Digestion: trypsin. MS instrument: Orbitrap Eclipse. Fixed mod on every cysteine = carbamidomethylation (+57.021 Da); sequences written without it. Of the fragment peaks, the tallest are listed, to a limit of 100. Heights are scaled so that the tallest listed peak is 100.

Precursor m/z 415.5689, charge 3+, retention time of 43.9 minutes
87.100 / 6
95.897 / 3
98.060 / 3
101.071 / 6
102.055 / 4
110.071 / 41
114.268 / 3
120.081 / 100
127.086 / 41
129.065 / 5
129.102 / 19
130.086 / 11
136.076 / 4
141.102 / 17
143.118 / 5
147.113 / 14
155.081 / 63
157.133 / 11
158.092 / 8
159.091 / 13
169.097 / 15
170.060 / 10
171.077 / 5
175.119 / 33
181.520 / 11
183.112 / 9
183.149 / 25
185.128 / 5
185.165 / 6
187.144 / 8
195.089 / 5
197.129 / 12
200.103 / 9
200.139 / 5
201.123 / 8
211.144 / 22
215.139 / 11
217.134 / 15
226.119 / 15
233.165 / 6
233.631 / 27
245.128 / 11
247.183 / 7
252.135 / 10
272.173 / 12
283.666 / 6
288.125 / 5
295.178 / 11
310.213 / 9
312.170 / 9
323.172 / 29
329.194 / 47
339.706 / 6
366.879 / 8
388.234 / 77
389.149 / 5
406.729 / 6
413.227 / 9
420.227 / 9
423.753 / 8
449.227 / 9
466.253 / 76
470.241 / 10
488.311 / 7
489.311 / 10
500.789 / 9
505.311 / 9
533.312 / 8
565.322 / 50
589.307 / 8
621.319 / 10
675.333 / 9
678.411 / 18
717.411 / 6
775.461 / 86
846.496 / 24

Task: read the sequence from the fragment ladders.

The neutral mass of the precursor (m/z 415.5689, 3+) is 1243.685 Da.

y ladder, starting at 19.018 for water plus a proton, read from the C-terminus:
y1 175.119: +156.101 = R
y2 272.173: +97.054 = P
y3 329.194: +57.021 = G
y4 466.253: +137.059 = H
y5 565.322: +99.069 = V
y6 678.411: +113.089 = L/I
y7 775.461: +97.050 = P
y8 846.496: +71.035 = A
What remains between the final y ion and the whole peptide (MH+)? 398.20 = an unresolved gap

b series read N-terminus first; origin at a proton (1.007):
b2 245.128: +244.121 = a gap consistent with F + P, or L/I + M
b? 470.241: +225.113 = a gap consistent with P + Q

The complement of y 846.496 lies 154.08 from b 245.128: a gap consistent with G + P

Partial sequence: <244.121><154.08>APLVHGPR. L = Leu or Ile.

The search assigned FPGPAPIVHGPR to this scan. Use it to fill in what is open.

244.121: FP, 244.121 by calculation
154.08: GP, 154.074 by calculation
Calculated mass 1243.683 Da; observed 1243.685 Da.

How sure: 0.99
Peak assignments: 120.081 -> imm F, 775.461 -> y7, 388.234 -> y7^2+, 466.253 -> y4, 155.081 -> PG internal, 565.322 -> y5, 329.194 -> y3, 110.071 -> imm H, 127.086 -> PG-CO internal, 175.119 -> y1, 323.172 -> PGPA internal, 233.631 -> y4^2+, 183.149 -> PI-CO internal, 846.496 -> y8, 211.144 -> PI internal, 678.411 -> y6, 141.102 -> PA-CO internal, 217.134 -> a2, 169.097 -> PA internal, 226.119 -> GPA internal, 272.173 -> y2, 245.128 -> b2, 470.241 -> b5, 252.135 -> PGP internal, 500.789 -> y10^2+, 310.213 -> PIV internal, 312.170 -> y3-NH3, 449.227 -> y4-NH3, 420.227 -> PGPAP internal, 423.753 -> y8^2+, 533.312 -> PGPAPI internal, 158.092 -> y1-NH3, 339.706 -> y6^2+, 195.089 -> HG internal